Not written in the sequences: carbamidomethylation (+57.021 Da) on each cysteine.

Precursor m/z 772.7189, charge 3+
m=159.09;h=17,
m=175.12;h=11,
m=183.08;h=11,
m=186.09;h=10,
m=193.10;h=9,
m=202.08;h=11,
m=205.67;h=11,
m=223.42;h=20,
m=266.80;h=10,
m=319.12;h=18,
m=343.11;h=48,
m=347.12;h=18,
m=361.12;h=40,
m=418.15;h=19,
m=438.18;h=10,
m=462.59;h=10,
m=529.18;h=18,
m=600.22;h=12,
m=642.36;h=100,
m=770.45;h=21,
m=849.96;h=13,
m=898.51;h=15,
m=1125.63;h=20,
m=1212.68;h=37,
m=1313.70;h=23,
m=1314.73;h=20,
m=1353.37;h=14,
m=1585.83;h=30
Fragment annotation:
| m/z | ion |
|---|---|
| 159.09 | imm W |
| 175.12 | y1 |
| 183.08 | b2-H2O |
| 186.09 | int. NA |
| 202.08 | int. SN |
| 319.12 | int. CW-CO |
| 343.11 | b3-H2O |
| 347.12 | int. CW |
| 361.12 | b3 |
| 418.15 | int. ACW |
| 529.18 | b4-H2O |
| 600.22 | b5-H2O |
| 642.36 | y5 |
| 770.45 | y6 |
| 849.96 | y16++ |
| 898.51 | y7 |
| 1125.63 | y10 |
| 1212.68 | y11 |
| 1313.70 | y12 |
| 1585.83 | y15 |
First choice: EACWAISNATSGGLQKPEQIR [99%]
Molecular formula: C98H158N30O33S
Precursor mass error: +0.9 ppm
Explained intensity: 82%
Bond coverage: 10 of 20
Species: Verticillium dahliae

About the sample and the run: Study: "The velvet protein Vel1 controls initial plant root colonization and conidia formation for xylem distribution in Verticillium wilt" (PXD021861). Taxonomy: Verticillium dahliae JR2. Sample details: strain: JR2; material: mycelium; medium: potato dextrose medium; time: 72 h growth; extract: GFP-Trap affinity pull-down. Protease for the digest: trypsin. Acquisition was done on Q Exactive HF. The peak lists were processed by MaxQuant, which moves fragments of known charge to their 1+ m/z.